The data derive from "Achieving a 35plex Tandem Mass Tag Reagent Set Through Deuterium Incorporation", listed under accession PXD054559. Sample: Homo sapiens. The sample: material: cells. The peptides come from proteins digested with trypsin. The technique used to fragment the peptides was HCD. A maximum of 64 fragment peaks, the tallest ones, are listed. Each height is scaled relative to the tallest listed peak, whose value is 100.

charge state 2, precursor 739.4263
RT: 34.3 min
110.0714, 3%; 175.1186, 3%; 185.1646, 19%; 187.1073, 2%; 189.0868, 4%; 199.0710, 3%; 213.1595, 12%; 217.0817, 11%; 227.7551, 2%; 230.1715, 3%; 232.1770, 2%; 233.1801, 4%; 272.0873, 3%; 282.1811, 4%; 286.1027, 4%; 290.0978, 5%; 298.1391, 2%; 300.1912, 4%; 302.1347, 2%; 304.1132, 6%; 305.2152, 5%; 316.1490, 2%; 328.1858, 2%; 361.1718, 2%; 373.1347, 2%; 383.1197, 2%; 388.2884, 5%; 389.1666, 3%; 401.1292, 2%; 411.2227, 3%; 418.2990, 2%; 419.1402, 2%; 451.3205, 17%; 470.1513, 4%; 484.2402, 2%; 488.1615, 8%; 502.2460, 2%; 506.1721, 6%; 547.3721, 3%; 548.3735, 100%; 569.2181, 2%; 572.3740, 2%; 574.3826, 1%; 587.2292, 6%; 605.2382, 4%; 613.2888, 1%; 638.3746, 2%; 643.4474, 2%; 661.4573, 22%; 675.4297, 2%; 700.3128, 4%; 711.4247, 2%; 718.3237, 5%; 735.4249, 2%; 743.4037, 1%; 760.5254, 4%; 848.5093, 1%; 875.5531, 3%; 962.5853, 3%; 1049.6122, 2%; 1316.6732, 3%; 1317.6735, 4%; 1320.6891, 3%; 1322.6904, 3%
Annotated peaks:
- y1 +K[+304.2071], 451.3205
- y2 +P, 548.3735
- y3 +L, 661.4573
- y4 +V, 760.5254
- y5 +D, 875.5531
- y6 +S, 962.5853
- y7 +S, 1049.6122
- b2 +LV, 213.1595
- b3 +S, 300.1912
- b7, 718.3237
- y3-H2O, 643.4474
- b3-H2O, 282.1811
- b4-H2O, 411.2227
- b7-H2O, 700.3128
- a2, 185.1646
- int(VS), 187.1073
- int(SE-CO), 189.0868
- int(SE-H2O), 199.0710
- int(SE), 217.0817
- int(SSD-H2O), 272.0873
- int(SES-H2O), 286.1027
- int(SSD), 290.0978
- int(VSE-H2O), 298.1391
- int(SDV), 302.1347
- int(SES), 304.1132
- int(VSE), 316.1490
- int(DVL), 328.1858
- int(SSDV), 389.1666
- int(ESSD), 419.1402
- tag ion, 305.2152
Call: LVSESSDVLPK[+304.2071] - 99%
Precursor mass error: +1.4 ppm; Share of listed intensity explained: 73%; Protein match: Keratin, type II cytoskeletal 8 (KRT8, P05787); Location: 473-483; Protein's organism: Homo sapiens; Neutral mass: 1476.838 Da